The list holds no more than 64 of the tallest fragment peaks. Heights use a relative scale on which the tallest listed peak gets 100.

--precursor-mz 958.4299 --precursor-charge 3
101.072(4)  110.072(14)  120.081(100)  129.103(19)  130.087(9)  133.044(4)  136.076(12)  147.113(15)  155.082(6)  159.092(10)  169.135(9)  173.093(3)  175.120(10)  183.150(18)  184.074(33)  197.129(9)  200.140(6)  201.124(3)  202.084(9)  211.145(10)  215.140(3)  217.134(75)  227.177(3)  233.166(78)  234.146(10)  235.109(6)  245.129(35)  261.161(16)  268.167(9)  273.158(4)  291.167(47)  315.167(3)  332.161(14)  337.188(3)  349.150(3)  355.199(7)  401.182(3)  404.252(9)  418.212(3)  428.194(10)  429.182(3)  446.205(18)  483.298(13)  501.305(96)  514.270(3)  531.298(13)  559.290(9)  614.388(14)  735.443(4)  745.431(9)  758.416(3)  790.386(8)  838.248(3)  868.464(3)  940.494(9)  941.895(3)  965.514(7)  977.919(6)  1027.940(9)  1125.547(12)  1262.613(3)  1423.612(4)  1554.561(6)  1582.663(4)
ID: FIPFSNLTANWC[+57.0215]C[+57.0215]HC[+57.0215]GYMLPIGSK (good)
Mods: carbamidomethylation on C12, carbamidomethylation on C13 and carbamidomethylation on C15
Chemical formula: C129H189N33O34S4
Matched intensity: 87%
Bonds covered: 14 of 23
Protein: Protein kinase C-like (NCU06544, P87253)
Identified fragments: 110.072 is immonium H, 120.081 is immonium F, 129.103 is y1-H2O, 130.087 is y1-NH3, 133.044 is immonium C(cam), 136.076 is immonium Y, 147.113 is y1, 155.082 is internal TA-H2O, 159.092 is immonium W, 173.093 is internal TA, 183.150 is internal IP-CO, 184.074 is internal SN-H2O, 197.129 is internal LT-H2O, 202.084 is internal SN, 211.145 is internal IP, 215.140 is internal LT, 217.134 is internal PF-CO, 233.166 is a2, 234.146 is y2, 235.109 is internal FS, 245.129 is internal PF, 261.161 is b2, 268.167 is internal PIG, 273.158 is y3-H2O, 291.167 is y3, 315.167 is internal SNL, 332.161 is internal PFS, 349.150 is internal FSN, 355.199 is internal PIGS, 404.252 is y4, 446.205 is internal PFSN, 483.298 is y5-H2O, 501.305 is y5, 559.290 is internal PFSNL, 614.388 is y6, 745.431 is y7, 941.895 is y15²⁺, 965.514 is y9, 1027.940 is y17²⁺, 1125.547 is y10, 1262.613 is y11, 1582.663 is y13

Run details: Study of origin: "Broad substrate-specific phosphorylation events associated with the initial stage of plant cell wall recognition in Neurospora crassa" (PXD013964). The origin of the sample is Neurospora crassa. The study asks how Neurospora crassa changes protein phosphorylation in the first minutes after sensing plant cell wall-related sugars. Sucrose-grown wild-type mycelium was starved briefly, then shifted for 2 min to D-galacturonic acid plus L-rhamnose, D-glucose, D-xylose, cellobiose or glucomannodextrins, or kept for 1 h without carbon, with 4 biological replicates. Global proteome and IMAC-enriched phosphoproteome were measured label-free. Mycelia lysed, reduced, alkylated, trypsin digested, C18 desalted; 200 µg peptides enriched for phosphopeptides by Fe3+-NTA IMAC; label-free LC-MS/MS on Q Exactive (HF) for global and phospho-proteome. Conditions of this sample: strain: FGSC 2489; genotype: wild type; medium: Vogel's salts, pre-grown on 2% sucrose; treatment: D-xylose; dose: 2 mM; time: 2 minute. The proteins were cleaved with trypsin.